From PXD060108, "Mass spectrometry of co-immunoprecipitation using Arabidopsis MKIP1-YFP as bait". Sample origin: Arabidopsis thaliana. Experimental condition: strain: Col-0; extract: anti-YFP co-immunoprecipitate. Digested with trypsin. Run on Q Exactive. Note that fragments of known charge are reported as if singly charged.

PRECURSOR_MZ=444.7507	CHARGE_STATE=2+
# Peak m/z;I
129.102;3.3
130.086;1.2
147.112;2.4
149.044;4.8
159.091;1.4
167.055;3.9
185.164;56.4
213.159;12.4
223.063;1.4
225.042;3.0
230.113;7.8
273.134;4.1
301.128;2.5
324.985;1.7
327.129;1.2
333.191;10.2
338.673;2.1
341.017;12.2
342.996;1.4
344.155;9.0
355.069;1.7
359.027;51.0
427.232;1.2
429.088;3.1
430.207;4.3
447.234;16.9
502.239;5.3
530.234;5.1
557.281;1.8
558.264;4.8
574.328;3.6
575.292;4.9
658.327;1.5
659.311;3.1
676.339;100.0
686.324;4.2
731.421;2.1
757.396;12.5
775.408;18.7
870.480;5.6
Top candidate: LVTQNWK (confident)
Formula: C41H65N11O11
Precursor mass error: +0.4 ppm
Backbone bonds with an ion: 6 of 6
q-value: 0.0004
Precursor neutral mass: 887.487 Da
Order not shown by the fragments: none
What each peak is:
- y(1), 147.112
- y(2), 333.191
- y(3), 447.234
- y(4), 575.292
- y(5), 676.339
- y(5)^2, 338.673
- y(6), 775.408
- b(2), 213.159
- y(1)-H2O, 129.102
- y(1)-NH3, 130.086
- y(3)-NH3, 430.207
- y(4)-H2O, 557.281
- y(4)-NH3, 558.264
- y(5)-H2O, 658.327
- y(5)-NH3, 659.311
- y(6)-H2O, 757.396
- a(2), 185.164
- internal TQ, 230.113
- internal NW-CO, 273.134
- internal NW, 301.128
- internal TQN, 344.155
- internal TQNW, 530.234
- immonium W, 159.091